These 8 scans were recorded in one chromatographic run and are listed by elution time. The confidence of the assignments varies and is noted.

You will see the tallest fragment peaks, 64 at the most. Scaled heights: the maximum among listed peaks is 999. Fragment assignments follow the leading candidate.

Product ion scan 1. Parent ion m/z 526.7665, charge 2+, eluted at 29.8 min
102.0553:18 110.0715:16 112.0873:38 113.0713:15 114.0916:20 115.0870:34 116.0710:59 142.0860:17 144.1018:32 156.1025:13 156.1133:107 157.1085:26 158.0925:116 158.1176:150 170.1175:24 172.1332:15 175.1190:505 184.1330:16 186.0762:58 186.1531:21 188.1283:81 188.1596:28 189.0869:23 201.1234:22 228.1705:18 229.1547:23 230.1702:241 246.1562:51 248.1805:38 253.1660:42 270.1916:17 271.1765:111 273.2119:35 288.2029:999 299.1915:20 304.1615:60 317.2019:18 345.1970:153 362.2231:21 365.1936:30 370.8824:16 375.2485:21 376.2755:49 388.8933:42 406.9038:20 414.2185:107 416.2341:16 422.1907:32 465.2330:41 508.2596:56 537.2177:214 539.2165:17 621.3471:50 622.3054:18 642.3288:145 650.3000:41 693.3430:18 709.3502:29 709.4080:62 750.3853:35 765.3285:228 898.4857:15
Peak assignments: 175.1190: y1, 288.2029: y2, 537.2177: b3, 650.3000: b4, 765.3285: b5, 157.1085: y1-H2O, 158.0925: y1-NH3, 270.1916: y2-H2O, 271.1765: y2-NH3, 622.3054: a4, 112.0873: Imm-R-NH3, 230.1702: tag ion
Putative peptide: (+229.16)-DPGLDLR with a calcium ion in place of two protons (+37.947 Da) (unlocalised) [90%]

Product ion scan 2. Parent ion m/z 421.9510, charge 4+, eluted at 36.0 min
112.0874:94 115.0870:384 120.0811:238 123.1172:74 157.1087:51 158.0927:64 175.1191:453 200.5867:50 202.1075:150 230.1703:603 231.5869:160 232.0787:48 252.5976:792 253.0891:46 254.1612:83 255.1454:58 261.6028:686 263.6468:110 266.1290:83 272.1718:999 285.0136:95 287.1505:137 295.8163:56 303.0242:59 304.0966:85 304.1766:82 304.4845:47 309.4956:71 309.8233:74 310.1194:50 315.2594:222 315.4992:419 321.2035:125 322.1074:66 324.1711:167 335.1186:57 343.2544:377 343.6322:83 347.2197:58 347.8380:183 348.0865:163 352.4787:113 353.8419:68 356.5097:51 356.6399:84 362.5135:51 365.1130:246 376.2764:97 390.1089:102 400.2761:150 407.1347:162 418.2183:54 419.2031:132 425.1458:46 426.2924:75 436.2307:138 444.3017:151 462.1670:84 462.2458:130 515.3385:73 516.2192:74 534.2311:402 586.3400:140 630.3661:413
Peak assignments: 175.1191: y1, 272.1718: y2, 425.1458: y3, 261.6028: y4++, 352.4787: y8+++, 343.2544: b1, 444.3017: b2, 515.3385: b3, 630.3661: b4, 157.1087: y1-H2O, 158.0927: y1-NH3, 254.1612: y2-H2O, 255.1454: y2-NH3, 407.1347: y3-H2O, 252.5976: y4-H2O++, 253.0891: y4-NH3++, 426.2924: b2-H2O, 315.2594: a1, 304.1766: int FR, 348.0865: int PD(+37.95)P, 419.2031: int DFR, 534.2311: int DFRD, 112.0874: Imm-R-NH3, 120.0811: Imm-F, 230.1703: tag ion
Putative peptide: (+229.16)-LTADFRDDPDPR and a calcium ion in place of two protons (+37.947 Da), position not fixed by the fragments [90%]

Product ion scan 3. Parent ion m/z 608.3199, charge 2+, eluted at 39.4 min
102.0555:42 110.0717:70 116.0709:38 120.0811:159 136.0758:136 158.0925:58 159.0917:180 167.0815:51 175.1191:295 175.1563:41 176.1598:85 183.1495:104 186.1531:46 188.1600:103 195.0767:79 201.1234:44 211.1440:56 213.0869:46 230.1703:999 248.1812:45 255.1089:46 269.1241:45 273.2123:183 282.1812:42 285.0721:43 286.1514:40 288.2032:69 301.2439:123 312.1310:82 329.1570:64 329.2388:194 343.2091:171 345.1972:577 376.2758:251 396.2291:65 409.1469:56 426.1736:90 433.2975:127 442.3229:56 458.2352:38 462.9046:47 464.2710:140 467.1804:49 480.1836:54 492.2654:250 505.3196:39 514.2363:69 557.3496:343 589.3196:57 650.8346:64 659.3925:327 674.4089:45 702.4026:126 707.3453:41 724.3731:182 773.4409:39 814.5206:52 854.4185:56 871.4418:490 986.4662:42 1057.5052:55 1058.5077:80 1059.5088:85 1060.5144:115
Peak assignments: 175.1191: y1, 329.1570: y3, 514.2363: y5, 724.3731: y7, 871.4418: y8, 345.1972: b1, 492.2654: b2, 589.3196: b3, 702.4026: b4, 773.4409: b5, 158.0925: y1-NH3, 255.1089: y2-NH3, 312.1310: y3-NH3, 426.1736: y4-NH3, 707.3453: y7-NH3, 854.4185: y8-NH3, 464.2710: a2, 674.4089: a4, 282.1812: int PIA, 120.0811: Imm-F, 230.1703: tag ion
Putative peptide: (+229.16)-DFPIANGD(-18.01)R [90%]

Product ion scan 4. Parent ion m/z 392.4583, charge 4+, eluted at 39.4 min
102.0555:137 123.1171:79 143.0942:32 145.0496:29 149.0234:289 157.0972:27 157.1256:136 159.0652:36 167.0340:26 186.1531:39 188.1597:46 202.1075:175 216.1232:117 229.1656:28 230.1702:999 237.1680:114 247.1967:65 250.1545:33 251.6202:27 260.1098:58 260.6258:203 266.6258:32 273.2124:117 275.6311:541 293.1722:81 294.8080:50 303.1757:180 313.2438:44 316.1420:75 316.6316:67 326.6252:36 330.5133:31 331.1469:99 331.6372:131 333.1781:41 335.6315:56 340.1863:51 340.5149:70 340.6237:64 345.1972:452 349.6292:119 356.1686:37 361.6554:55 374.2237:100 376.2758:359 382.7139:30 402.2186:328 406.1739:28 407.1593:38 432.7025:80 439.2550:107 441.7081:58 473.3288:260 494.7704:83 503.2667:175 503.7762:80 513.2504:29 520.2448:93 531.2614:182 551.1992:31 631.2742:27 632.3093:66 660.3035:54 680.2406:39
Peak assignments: -
Putative peptide: no peptide assigned

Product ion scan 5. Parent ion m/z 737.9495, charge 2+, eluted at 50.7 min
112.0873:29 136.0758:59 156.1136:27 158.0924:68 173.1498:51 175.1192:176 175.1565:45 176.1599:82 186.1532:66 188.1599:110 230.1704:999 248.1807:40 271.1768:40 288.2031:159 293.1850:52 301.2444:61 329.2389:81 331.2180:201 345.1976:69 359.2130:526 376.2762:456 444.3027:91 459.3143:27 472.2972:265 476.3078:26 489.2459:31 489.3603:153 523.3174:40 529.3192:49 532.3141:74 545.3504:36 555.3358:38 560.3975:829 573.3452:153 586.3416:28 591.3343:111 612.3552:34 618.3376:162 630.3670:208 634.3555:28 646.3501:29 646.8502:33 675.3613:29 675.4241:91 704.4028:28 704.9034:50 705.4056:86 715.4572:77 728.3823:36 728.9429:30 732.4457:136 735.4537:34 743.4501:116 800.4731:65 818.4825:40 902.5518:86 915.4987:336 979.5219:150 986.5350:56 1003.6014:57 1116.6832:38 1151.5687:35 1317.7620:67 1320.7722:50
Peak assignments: 376.2762: y1, 489.3603: y2, 560.3975: y3, 675.4241: y4, 732.4457: y5, 902.5518: y7, 1003.6014: y8, 1116.6832: y9, 359.2130: b1, 472.2972: b2, 573.3452: b3, 630.3670: b4, 743.4501: b5, 800.4731: b6, 915.4987: b7, 986.5350: b8, 555.3358: b3-H2O, 612.3552: b4-H2O, 331.2180: a1, 444.3027: a2, 545.3504: a3, 715.4572: a5, 728.9429: precursor-H2O++, 230.1704: tag ion
Putative peptide: (+229.16)-ELTGLGN(+0.98)ALK(+229.16) [99%]

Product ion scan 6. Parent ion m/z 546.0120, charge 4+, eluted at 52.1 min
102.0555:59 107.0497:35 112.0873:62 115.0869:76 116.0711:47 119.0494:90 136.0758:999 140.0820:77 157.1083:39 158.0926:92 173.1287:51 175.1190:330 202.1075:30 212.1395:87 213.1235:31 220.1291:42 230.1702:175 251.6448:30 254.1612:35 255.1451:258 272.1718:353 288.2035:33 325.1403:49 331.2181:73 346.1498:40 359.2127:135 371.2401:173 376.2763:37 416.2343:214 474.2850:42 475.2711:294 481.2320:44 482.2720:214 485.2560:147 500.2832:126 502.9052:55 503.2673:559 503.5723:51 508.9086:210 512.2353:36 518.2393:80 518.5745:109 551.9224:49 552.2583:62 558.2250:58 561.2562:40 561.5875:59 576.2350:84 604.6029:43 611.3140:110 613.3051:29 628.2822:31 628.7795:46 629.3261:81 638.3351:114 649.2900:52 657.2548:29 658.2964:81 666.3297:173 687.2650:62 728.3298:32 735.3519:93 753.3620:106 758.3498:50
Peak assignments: 175.1190: y1, 272.1718: y2, 371.2401: y3, 500.2832: y4, 629.3261: y5, 658.2964: y11++, 758.3498: y13++, 359.2127: b1, 416.2343: b2, 503.2673: b3, 666.3297: b4, 753.3620: b5, 157.1083: y1-H2O, 158.0926: y1-NH3, 254.1612: y2-H2O, 255.1451: y2-NH3, 482.2720: y4-H2O, 611.3140: y5-H2O, 649.2900: y11-H2O++, 485.2560: b3-H2O, 735.3519: b5-H2O, 331.2181: a1, 475.2711: a3, 638.3351: a4, 102.0555: Imm-E, 112.0873: Imm-R-NH3, 136.0758: Imm-Y, 230.1702: tag ion
Putative peptide: (+229.16)-EGSYSISVLYGEEEVPR + a calcium ion in place of two protons (+37.947 Da) (site open) [90%]

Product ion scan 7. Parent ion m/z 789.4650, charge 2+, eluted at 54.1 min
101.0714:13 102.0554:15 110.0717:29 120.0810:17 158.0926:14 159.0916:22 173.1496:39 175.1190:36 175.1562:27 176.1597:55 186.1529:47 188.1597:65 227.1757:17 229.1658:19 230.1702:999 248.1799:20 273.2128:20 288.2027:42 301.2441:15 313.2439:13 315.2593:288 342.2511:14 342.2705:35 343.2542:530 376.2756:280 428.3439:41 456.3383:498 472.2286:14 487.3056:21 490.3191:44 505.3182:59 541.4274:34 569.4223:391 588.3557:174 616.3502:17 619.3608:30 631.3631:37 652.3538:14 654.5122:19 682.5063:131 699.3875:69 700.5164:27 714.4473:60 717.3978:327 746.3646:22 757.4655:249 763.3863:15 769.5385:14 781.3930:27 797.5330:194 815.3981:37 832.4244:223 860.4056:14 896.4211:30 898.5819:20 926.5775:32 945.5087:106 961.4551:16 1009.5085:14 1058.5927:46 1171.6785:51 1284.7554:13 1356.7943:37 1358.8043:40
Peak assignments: 376.2756: y1, 505.3182: y2, 652.3538: y3, 781.3930: y4, 896.4211: y5, 1009.5085: y6, 343.2542: b1, 456.3383: b2, 569.4223: b3, 682.5063: b4, 797.5330: b5, 926.5775: b6, 487.3056: y2-H2O, 588.3557: y3-CH4SO, 717.3978: y4-CH4SO, 763.3863: y4-H2O, 832.4244: y5-CH4SO, 945.5087: y6-CH4SO, 1058.5927: y7-CH4SO, 1171.6785: y8-CH4SO, 315.2593: a1, 428.3439: a2, 541.4274: a3, 654.5122: a4, 769.5385: a5, 898.5819: a6, 757.4655: precursor-CH4SO++, 227.1757: int LL, 102.0554: Imm-E, 230.1702: tag ion
Putative peptide: (+229.16)-ILLLN(+0.98)EM(+15.99)EK(+229.16) [99%]

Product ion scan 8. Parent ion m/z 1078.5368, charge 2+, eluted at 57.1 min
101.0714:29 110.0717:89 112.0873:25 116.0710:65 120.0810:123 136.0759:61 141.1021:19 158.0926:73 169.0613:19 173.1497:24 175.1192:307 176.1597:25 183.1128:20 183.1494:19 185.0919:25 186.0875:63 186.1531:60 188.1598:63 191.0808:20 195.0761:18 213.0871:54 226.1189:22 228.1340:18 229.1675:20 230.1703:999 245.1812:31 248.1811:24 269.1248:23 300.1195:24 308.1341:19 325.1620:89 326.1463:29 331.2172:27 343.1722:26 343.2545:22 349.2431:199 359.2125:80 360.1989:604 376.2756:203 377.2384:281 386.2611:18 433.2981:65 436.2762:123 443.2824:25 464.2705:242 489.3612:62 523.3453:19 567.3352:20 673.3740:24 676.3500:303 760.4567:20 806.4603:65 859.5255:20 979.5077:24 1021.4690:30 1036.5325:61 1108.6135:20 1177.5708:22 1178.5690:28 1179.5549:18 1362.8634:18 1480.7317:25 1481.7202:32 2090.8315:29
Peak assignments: 175.1192: y1, 360.1989: y3, 1021.4690: y9, 1177.5708: y11, 1480.7317: y13, 377.2384: b1, 464.2705: b2, 676.3500: b4, 979.5077: b6, 1036.5325: b7, 1481.7202: b11, 158.0926: y1-NH3, 343.1722: y3-NH3, 349.2431: a1, 436.2762: a2, 185.0919: int SP, 186.0875: int GQ, 213.0871: int PD, 300.1195: int SPD, 101.0714: Imm-Q, 112.0873: Imm-R-NH3, 120.0810: Imm-F, 230.1703: tag ion, 1178.5690: y11 iso1
Putative peptide: (+229.16)-FSPDLW(+3.99)GVSVC(+57.02)TVDGQR [90%]

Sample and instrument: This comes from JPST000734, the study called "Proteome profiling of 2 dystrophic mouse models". Biological source: Mus musculus. Conditions of this sample: strain: C57BL/6 background; material: tibialis anterior muscle; health: mixed: healthy and Duchenne muscular dystrophy models; time: 16 weeks of age; multiplexed genotypes: wild type, mdx, mdx52 (3 mice each); fraction: IEF fraction 21. Digestion was done with trypsin. Recorded with HCD fragmentation (instrument: Q Exactive).